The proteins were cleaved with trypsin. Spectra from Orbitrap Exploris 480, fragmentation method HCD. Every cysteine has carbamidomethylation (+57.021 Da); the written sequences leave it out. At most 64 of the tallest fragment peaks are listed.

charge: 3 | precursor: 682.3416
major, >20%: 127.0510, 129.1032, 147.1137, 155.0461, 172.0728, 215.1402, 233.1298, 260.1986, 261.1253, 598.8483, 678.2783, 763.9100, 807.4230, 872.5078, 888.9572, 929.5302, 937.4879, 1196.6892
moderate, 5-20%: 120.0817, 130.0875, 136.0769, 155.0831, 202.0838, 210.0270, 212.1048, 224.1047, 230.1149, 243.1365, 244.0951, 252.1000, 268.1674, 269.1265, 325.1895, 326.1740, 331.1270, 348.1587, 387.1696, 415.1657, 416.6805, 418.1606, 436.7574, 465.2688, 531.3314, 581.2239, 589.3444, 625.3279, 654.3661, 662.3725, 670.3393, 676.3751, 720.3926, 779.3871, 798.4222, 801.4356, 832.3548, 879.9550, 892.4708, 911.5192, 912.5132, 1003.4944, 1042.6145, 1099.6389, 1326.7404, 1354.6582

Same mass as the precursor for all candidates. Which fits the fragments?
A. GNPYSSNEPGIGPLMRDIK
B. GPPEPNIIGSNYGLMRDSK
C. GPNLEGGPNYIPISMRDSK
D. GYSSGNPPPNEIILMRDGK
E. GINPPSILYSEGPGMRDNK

It is A, GNPYSSNEPGIGPLMRDIK. Ion types: b and y; matched: 19 for A, 2 for B, 4 for C, 1 for D and 1 for E.

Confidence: 0.99
Fragment assignments:
  929.5302 y8
  1196.6892 y11
  233.1298 int. PY-28
  598.8483 y11^2+
  807.4230 y15^2+
  260.1986 y2
  937.4879 y17^2+
  872.5078 y7
  888.9572 y16^2+
  678.2783 int. PYSSNE
  172.0728 b2
  763.9100 y14^2+
  147.1137 y1
  155.0461 b2-17
  129.1032 y1-18
  261.1253 int. PY
  136.0769 imm Y
  465.2688 y8^2+
  252.1000 b3-17
  798.4222 y15-18^2+
  155.0831 int. PG
  625.3279 y17^3+
  1099.6389 y10
  348.1587 int. PYS
  720.3926 y13^2+
  130.0875 y1-17
  654.3661 y12-18^2+
  244.0951 int. NE
  325.1895 int. PGIG
  662.3725 y5
  436.7574 y7^2+
  911.5192 y8-18
  415.1657 b4-17
  331.1270 int. SNE
  531.3314 y4
  879.9550 y16-18^2+
  1042.6145 y9
  418.1606 int. SSNE
  268.1674 int. PGI
  269.1265 b3
  212.1048 int. NP
  202.0838 int. SN